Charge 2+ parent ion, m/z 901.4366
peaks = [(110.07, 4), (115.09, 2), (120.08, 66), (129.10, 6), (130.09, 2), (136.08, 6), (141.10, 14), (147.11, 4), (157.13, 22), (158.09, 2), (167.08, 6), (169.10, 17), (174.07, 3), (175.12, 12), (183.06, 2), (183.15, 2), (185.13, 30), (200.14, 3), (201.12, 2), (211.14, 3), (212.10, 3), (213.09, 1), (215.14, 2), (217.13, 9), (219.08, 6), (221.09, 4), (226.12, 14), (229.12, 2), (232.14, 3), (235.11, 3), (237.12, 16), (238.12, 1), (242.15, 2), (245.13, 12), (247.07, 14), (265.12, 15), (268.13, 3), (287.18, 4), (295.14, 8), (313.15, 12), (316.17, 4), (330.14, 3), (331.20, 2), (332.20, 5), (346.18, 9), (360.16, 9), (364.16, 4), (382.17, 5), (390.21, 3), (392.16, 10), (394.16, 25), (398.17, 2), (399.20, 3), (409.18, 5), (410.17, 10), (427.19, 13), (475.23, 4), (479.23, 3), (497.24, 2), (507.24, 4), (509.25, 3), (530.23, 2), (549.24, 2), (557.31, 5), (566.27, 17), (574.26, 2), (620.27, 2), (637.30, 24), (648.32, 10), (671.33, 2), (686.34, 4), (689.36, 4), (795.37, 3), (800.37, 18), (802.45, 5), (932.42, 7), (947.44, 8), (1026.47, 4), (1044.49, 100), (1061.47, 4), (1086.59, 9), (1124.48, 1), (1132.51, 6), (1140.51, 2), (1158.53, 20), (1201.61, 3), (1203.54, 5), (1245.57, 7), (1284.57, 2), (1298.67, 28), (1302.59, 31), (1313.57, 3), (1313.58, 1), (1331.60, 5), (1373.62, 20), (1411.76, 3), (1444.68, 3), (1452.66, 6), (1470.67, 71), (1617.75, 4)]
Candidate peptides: {"ALFPAGSNPFYAGYGNR": 0.99}
Formula: C84H116N22O23; Calculated monoisotopic mass: 1800.8584 Da; Precursor error: +0.2 ppm; Share of listed intensity explained: 66%; Neutral mass: 1800.859 Da; Order not fixed by the main ion series: A1-L2, G15-N16
Fragment ions: {"y9": 1044.49, "y14": 1470.67, "Imm-F": 120.08, "y12": 1302.59, "b2": 185.13, "y6": 637.30, "a2": 157.13, "y10": 1158.53, "y13": 1373.62, "y7": 800.37, "y5": 566.27, "PA internal": 169.10, "PA-CO internal": 141.10, "PAG internal": 226.12, "PAGSN internal": 427.19, "PAGS internal": 313.15, "y1": 175.12, "FP internal": 245.13, "GYGN internal": 392.16, "y3": 346.18, "FP-CO internal": 217.13, "y8": 947.44, "y11": 1245.57, "Imm-Y": 136.08, "y14-H2O": 1452.66, "b6": 557.31, "b3": 332.20, "y15": 1617.75, "FPA internal": 316.17, "GY internal": 221.09, "PFYA internal": 479.23, "YA internal": 235.11, "y4": 509.25, "NP internal": 212.10, "AGSN internal": 330.14, "y5-NH3": 549.24, "y1-NH3": 158.09, "y6-NH3": 620.27, "y12-H2O": 1284.57}

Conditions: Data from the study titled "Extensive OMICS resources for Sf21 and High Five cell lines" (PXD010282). The study's record names Spodoptera frugiperda and Trichoplusia ni. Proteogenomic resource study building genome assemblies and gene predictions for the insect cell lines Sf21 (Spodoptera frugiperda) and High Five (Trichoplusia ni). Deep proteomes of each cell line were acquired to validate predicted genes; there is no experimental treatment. Sample conditions: strain: Sf21; material: cells; extract: tryptic peptides, high pH reversed-phase prefractionated; method: MaxQuant Andromeda peak list, HCD FTMS. The digest was prepared with trypsin. Fragment m/z values are singly charged equivalents where a charge could be assigned, and as recorded otherwise.